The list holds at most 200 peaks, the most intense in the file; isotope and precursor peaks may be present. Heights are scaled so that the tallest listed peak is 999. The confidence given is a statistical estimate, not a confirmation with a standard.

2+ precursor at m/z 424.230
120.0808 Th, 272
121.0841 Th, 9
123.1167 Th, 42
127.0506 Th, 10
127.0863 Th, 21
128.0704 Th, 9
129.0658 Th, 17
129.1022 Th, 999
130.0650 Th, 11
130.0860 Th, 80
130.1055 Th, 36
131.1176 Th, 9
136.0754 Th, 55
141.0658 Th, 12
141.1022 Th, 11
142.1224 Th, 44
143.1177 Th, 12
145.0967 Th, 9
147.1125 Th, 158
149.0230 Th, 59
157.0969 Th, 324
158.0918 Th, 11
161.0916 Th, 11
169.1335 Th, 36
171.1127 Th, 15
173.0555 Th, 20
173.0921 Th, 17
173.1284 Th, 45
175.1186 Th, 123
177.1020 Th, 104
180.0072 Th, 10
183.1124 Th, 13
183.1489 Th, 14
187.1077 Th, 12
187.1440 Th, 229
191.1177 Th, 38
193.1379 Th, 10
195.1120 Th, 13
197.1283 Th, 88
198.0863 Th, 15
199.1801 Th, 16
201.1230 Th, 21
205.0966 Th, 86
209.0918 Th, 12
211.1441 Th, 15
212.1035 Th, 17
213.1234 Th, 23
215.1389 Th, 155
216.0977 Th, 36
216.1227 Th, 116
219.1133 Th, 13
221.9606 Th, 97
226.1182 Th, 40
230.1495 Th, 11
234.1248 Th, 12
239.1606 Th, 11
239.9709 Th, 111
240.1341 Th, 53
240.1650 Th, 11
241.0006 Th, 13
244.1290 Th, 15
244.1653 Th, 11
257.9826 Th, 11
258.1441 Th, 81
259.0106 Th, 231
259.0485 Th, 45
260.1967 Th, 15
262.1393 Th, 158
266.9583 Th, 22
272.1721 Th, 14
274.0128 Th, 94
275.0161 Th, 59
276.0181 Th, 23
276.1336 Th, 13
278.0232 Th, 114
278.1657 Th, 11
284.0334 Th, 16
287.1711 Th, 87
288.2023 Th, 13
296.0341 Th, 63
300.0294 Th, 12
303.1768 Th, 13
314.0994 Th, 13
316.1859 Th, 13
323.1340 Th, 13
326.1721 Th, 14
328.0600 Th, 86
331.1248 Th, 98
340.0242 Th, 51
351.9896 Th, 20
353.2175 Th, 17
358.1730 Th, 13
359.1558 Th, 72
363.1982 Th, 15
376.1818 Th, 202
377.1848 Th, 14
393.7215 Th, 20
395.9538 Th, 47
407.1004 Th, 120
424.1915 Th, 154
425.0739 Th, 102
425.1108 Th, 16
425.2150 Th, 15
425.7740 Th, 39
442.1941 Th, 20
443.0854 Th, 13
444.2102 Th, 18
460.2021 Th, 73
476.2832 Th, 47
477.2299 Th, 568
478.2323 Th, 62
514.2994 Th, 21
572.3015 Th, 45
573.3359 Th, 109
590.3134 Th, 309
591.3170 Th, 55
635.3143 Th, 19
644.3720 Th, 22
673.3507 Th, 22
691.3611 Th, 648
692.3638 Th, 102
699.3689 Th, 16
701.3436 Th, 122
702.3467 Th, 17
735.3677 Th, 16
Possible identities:
* (carb)-ITITNDK	low, 60%
* (carb)-ITLTNDK	very low, 25%
Mass alone cannot separate the I and L versions.
Precursor neutral mass: 846.445 Da
Fragment matches (first sequence):
mz,ion
147.1125,y1
262.1393,y2
376.1818,y3
477.2299,y4
590.3134,y5
691.3611,y6
157.0969,b1
258.1441,b2
701.3436,b6
130.0860,y1-NH3
244.1290,y2-H2O
358.1730,y3-H2O
359.1558,y3-NH3
460.2021,y4-NH3
572.3015,y5-H2O
673.3507,y6-H2O
240.1341,b2-H2O
353.2175,b3-H2O
129.1022,a1
230.1495,a2
187.1440,int. TI-CO
197.1283,int. TI-H2O
198.0863,int. TN-H2O
215.1389,int. TI
216.0977,int. TN
316.1859,int. TIT
331.1248,int. TND
444.2102,int. ITND
130.1055,a1 13C
377.1848,y3 13C
478.2323,y4 13C
591.3170,y5 13C
692.3638,y6 13C
702.3467,b6 13C

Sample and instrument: Species sampled: Homo sapiens. The sample: strain: LX-2; material: hepatic stellate cells (live-cell labeling); comparison: 10 µM DP-PT probe versus no-probe control. Proteins were cut into peptides with trypsin. Tandem mass spectra were obtained on Q Exactive by means of HCD fragmentation.